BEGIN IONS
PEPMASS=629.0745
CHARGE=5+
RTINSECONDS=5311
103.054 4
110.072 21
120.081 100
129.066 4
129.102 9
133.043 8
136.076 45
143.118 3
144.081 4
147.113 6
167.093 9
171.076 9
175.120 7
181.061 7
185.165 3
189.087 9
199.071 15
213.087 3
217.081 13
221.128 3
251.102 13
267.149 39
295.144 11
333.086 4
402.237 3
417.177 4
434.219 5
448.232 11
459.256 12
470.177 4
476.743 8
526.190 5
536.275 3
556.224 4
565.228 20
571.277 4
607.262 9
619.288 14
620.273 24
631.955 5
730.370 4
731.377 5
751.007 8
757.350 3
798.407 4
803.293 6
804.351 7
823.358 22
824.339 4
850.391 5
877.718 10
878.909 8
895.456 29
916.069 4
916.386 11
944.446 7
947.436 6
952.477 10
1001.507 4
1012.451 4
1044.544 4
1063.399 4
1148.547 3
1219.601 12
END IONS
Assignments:
| m/z | ion |
|---|---|
| 110.072 | H immonium |
| 120.081 | F immonium |
| 129.066 | int. GA |
| 133.043 | C(cam) immonium |
| 136.076 | Y immonium |
| 175.120 | y1 |
| 189.087 | int. TD-CO |
| 199.071 | int. TD-H2O |
| 217.081 | int. TD |
| 267.149 | a2 |
| 295.144 | b2 |
| 333.086 | int. GC[+57.0215]D |
| 434.219 | y3 |
| 448.232 | y8^2+ |
| 571.277 | y4 |
| 631.955 | y16^3+ |
| 751.007 | y19^3+ |
| 757.350 | y12^2+ |
| 798.407 | y7 |
| 804.351 | y20^3+ |
| 823.358 | y21^3+ |
| 850.391 | y14^2+ |
| 877.718 | y22^3+ |
| 878.909 | y15^2+ |
| 895.456 | y8 |
| 916.069 | y23^3+ |
| 947.436 | y16^2+ |
First choice: FFTDYGC[+57.0215]DIEHGSVC[+57.0215]TYH[+57.0215]PGAVHC[+57.0215]VR, favoured
Neutral mass: 3140.336 Da

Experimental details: The sample material stems from Mus musculus. The enzyme used for digestion was trypsin.